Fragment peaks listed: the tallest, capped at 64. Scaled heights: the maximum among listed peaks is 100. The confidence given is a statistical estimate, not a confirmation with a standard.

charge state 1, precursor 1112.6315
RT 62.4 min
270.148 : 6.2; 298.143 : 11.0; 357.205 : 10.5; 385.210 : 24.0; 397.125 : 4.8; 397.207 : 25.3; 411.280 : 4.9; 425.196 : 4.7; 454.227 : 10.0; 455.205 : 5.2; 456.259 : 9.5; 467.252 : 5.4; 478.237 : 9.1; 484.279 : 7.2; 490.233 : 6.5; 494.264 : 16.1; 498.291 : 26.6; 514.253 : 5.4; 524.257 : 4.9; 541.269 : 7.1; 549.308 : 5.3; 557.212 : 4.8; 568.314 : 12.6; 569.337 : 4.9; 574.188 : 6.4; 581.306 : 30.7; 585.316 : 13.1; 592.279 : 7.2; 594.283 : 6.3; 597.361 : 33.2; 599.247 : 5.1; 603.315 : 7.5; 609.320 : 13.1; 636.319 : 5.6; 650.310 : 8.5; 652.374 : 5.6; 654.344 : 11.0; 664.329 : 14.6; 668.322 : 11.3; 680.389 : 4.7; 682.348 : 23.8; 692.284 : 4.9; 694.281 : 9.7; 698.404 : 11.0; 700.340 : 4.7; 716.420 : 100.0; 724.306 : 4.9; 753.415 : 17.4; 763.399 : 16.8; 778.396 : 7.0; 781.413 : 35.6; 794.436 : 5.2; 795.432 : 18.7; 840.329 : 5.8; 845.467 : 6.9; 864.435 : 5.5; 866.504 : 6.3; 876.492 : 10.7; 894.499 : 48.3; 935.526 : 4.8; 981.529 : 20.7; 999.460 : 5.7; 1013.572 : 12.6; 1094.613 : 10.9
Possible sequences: {"VPAEPSSLLSL": "99%"}
Monoisotopic mass: 1111.6125 Da; Precursor mass error: +10.5 ppm; Intensity explained: 55%; Backbone bonds with an ion: 9 of 10; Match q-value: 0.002; From protein: DISP complex protein LRCH3 (LRCH3, Q96II8); Location: 444-454; Taxon: Homo sapiens
What each peak is:
  298.14 int(PAE)
  385.21 int(PSSL)
  397.21 b4
  494.26 b5
  498.29 int(PSSLL)
  581.31 b6
  650.31 b7-H2O
  668.32 b7
  698.40 y7-H2O
  716.42 y7
  753.42 a8
  763.40 b8-H2O
  781.41 b8
  845.47 y8
  866.50 a9
  876.49 b9-H2O
  894.50 b9
  981.53 b10
  1013.57 y10
  1094.61 parent-H2O

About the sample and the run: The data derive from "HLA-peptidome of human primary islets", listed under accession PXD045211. The sample is from Homo sapiens. The sample: material: pancreatic islets; clinical group: non-diabetic donor; treatment: none (untreated); extract: HLA class I-bound peptides (W6/32 immunoprecipitation). Which protease was used? None; the peptides were measured undigested. Mass spectrometer: timsTOF SCP.